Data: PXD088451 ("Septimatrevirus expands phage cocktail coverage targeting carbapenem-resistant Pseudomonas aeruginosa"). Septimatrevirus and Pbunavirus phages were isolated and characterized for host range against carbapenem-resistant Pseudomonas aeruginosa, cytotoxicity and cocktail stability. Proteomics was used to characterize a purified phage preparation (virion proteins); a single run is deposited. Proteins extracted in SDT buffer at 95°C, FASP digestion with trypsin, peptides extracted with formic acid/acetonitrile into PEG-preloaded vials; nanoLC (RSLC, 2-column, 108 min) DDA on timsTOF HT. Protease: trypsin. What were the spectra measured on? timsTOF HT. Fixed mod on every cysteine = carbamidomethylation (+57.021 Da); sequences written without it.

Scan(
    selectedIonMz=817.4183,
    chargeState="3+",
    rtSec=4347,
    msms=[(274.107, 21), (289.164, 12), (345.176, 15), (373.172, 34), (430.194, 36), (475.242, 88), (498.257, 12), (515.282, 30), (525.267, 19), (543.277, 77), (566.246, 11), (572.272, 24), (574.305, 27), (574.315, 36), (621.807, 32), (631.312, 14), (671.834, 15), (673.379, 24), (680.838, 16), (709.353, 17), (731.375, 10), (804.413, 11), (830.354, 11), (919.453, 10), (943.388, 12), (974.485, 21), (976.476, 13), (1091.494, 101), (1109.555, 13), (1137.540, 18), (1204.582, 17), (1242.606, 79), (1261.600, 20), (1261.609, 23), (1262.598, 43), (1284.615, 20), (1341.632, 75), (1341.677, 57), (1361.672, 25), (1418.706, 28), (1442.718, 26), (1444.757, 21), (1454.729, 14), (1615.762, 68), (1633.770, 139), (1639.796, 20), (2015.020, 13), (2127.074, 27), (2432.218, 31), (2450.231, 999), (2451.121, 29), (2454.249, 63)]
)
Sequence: HWQNPEITHVVTASDIANYVR
Est. probability: 85%
Next best: another sequence or form - 15%
Modifications: none | Calculated monoisotopic mass: 2449.2139 Da | Bond coverage: 7 of 20 | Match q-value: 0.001 | Order not fixed by the main ion series: H1-W2, Q3-N4, P5-T8, A13-R21
Fragment annotation:
y10	1109.555
y13 +HVV	1444.757
y19	2127.074
b4	566.246
b9++	572.272
b10 +V	1242.606
b10++	621.807
b11 +V	1341.677
b12 +T	1442.718
precursor	2450.231